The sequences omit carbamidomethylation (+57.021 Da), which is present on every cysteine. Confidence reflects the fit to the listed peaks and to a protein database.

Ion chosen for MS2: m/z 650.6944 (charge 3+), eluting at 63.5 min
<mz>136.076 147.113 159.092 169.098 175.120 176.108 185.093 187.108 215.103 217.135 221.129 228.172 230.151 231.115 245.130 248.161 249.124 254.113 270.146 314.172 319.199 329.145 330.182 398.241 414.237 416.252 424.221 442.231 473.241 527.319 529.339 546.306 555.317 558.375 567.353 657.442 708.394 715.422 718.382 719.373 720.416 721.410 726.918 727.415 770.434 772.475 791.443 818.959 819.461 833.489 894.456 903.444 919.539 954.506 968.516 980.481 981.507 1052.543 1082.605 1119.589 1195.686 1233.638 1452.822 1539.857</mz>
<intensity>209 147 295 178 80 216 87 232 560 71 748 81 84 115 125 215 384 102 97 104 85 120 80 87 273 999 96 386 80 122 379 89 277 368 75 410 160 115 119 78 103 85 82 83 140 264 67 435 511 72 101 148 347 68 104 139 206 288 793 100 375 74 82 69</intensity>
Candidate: VDVPSSGLIYFDVGVVRK
Estimated confidence: 0.99
Modified residues: none
Elemental formula: C90H144N22O26
Bond coverage: 11 of 17
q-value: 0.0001
Observed mass: 1949.061 Da
Residues whose order the peaks leave open: V1-D2, S6-L8, G14-R17
Explained peaks:
136.076 → imm. Y
147.113 → y1
187.108 → a2
215.103 → b2
314.172 → b3
329.145 → int. PSSG
424.221 → int. IYF
442.231 → int. PSSGL
546.306 → y15+++
555.317 → int. PSSGLI
558.375 → y5
657.442 → y6
726.918 → y13++
727.415 → y13++ iso1
770.434 → y14++
772.475 → y7
818.959 → y15++
819.461 → y15++ iso1
919.539 → y8
1082.605 → y9
1195.686 → y10
1452.822 → y13
1539.857 → y14
Further peaks fit a co-eluting peptide: FTVKPFIDGNNWLPATK, charge 3, m/z 650.02; its peaks: y2 248.161, b2 249.124, y3 319.199, y4 416.252, y5 529.339, b7 833.489, b10 1119.589, b11 1233.638

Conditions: Sample details: organism: Arabidopsis thaliana; strain: Columbia; material: submerged culture medium; genotype: wild type; medium: B5 liquid medium with 1% sucrose; extract: Lys-C/trypsin digest. Cleavage enzyme: trypsin. Acquisition details: instrument Q Exactive, fragmentation HCD.